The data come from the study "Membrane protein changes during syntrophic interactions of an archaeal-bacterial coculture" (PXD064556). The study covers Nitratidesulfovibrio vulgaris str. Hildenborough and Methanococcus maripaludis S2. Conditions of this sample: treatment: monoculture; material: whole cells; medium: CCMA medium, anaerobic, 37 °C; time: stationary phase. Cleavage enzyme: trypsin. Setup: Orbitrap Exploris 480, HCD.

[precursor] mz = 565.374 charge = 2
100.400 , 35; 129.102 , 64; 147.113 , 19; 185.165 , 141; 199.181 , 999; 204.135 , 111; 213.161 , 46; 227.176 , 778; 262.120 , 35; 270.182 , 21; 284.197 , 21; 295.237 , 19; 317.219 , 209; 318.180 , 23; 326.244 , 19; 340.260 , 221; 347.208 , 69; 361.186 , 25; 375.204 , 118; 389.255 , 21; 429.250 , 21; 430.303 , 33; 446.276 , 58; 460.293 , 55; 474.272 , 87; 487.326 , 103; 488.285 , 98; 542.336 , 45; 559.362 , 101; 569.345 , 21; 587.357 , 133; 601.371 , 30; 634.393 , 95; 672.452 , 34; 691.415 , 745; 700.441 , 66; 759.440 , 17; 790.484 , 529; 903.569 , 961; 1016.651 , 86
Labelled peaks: 199.181 is a2; 903.569 is y9; 227.176 is b2; 691.415 is y7; 790.484 is y8; 340.260 is b3; 317.219 is y3; 185.165 is internal LV-CO; 375.204 is internal GFGI; 204.135 is y2; 487.326 is y5; 634.393 is y6; 1016.651 is y10; 700.441 is b7; 129.102 is y1-H2O; 213.161 is internal LV; 262.120 is internal GFG; 430.303 is y4; 361.186 is internal VGFG; 318.180 is internal FGI; 284.197 is internal GII; 270.182 is internal LVG; 147.113 is y1; 326.244 is internal ILV
Possible sequences: {"IILVGFGIIGK": "99%"}
Modified residues: none
Formula: C56H96N12O12
Protein match: Homoserine dehydrogenase (hom, Q6LWK7)
Protein positions: 3-13
Species: Methanococcus maripaludis